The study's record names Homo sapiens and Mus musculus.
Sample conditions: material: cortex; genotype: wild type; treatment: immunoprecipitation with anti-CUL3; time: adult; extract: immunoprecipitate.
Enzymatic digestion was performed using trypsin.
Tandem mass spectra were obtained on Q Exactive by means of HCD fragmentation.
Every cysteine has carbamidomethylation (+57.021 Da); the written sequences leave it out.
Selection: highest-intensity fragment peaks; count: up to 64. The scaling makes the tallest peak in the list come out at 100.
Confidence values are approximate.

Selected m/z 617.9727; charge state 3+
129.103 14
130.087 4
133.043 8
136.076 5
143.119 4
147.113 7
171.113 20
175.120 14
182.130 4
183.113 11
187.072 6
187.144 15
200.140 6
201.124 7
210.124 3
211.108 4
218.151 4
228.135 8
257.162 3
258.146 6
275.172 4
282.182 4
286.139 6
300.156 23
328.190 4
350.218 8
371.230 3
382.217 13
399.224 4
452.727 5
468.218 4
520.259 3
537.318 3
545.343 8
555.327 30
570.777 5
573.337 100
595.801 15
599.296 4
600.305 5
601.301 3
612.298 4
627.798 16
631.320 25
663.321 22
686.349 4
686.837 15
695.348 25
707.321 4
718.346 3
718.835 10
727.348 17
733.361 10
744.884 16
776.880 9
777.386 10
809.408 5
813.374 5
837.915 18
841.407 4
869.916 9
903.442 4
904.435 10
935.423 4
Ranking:
* LGEVQAGW[+3.9949]EDLRATM[+15.9949]R [probable]
Calculated mass: 1850.8945 Da | Precursor error: +1.0 ppm | Share of listed intensity explained: 47% | Bonds covered: 9 of 15 | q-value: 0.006 | Source protein: Spectrin beta chain (Sptbn2, Q68FG2)
Identified fragments: y1 = 175.12; y6++ = 382.22; y9++ = 599.30; y10++ = 627.80; y11++ = 663.32; y12++ = 727.35; y13++ = 776.88; y14++ = 841.41; y15++ = 869.92; b2 = 171.11; b3 = 300.16; b4 = 399.22; y6-CH4SO++ = 350.22; y10-CH4SO++ = 595.80; y11-CH4SO++ = 631.32; y12-CH4SO++ = 695.35; y12-H2O++ = 718.35; y12-NH3++ = 718.84; y13-CH4SO++ = 744.88; y14-CH4SO++ = 809.41; y15-CH4SO++ = 837.92; a2 = 143.12; a4 = 371.23; precursor-NH3+++ = 612.30; internal GEV = 286.14; y13++ isotope = 777.39